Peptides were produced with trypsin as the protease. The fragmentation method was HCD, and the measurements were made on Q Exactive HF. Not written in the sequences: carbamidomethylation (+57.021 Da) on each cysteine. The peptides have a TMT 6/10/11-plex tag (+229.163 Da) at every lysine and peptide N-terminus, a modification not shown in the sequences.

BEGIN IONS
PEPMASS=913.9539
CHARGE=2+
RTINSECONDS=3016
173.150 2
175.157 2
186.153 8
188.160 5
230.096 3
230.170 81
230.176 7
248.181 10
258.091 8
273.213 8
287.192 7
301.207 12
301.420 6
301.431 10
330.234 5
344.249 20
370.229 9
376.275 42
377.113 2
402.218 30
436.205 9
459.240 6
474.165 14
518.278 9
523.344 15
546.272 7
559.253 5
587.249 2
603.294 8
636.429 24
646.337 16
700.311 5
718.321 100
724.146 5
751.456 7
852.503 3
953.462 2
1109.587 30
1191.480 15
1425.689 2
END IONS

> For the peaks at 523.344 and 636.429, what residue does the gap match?
Observed 113.085, residue mass 113.084, matched to leucine or isoleucine (L/I).

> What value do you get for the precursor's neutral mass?
Take the m/z, subtract 1.00728, multiply what remains by 2, and you get 1825.893 Da.

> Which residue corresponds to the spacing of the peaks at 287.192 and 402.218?
The peaks are 115.026 apart, matching aspartate (D) with residue mass 115.027.

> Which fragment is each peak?
376.275,y1 +K
523.344,y2 +F
636.429,y3 +L
751.456,y4 +D
852.503,y5 +T
1109.587,y7 +PC
1425.689,y11
287.192,b1 +G
402.218,b2 +D
459.240,b3 +G
546.272,b4 +S
603.294,b5 +G
718.321,b6 +D
1191.480,b10
700.311,b6-H2O
518.278,a4
230.096,int. PC-CO
258.091,int. PC
377.113,int. CTD
474.165,int. DPCT
587.249,int. PCTDL
230.170,tag ion

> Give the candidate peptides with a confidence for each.
GDGSGDPCTDLFK - firm

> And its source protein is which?
TP53-regulated inhibitor of apoptosis 1 (Triap1, Q9D8Z2), residues 30 to 42.

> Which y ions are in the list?
y1, y2, y3, y4, y5, y7 and y11.